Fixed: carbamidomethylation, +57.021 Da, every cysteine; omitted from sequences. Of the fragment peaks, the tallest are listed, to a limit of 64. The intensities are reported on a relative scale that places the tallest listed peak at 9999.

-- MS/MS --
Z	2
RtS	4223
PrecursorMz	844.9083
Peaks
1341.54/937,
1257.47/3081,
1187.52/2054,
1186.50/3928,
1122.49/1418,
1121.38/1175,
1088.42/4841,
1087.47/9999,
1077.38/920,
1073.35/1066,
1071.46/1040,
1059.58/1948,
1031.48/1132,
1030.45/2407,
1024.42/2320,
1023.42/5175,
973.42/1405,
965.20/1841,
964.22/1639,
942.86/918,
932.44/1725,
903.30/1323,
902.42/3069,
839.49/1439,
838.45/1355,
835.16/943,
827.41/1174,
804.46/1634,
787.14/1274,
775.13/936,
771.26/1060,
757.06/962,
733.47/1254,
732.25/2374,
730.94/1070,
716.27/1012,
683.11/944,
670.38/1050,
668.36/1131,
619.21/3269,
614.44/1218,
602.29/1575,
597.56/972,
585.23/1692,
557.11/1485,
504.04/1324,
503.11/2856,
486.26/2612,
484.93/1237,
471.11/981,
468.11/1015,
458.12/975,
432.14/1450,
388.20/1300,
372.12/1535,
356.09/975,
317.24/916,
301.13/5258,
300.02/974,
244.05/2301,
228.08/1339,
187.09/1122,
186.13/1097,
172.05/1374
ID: DANMAVGGAGILGGM[Oxidation]NPK (prob. 99%)
Mods: oxidation on M15; Calculated mass: 1687.8022 Da; Precursor mass error: -0.1 ppm; Intensity explained: 51%; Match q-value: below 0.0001; Species: Filifactor alocis; Stretches of unproven order: D1-A2, G10-I11, G13-N16, P17-K18
Annotated peaks:
b2+ 187.09
y2+ 244.05
b3+ 301.13
b4+ 432.14
b5+ 503.11
b6-NH3+ 585.23
b6+ 602.29
y6+ 619.21
b8+ 716.27
y7+ 732.25
b9+ or y17++ 787.14
y8-H2O+ 827.41
y9+ 902.42
y9+ M+1 903.30
y10+ 973.42
y11+ 1030.45
y11+ M+1 1031.48
y12+ 1087.47
y12+ M+1 1088.42
y13+ 1186.50
y13+ M+1 1187.52
y14+ 1257.47

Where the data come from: Organism(s): Filifactor alocis. Sample details: material: cells; medium: fastidious anaerobe agar; time: 3 days; extract: tryptic digest (PreOmics iST). Enzyme: trypsin. Acquired on Orbitrap Fusion with HCD. Low-resolution MS/MS; allow 0.5 m/z on fragment masses.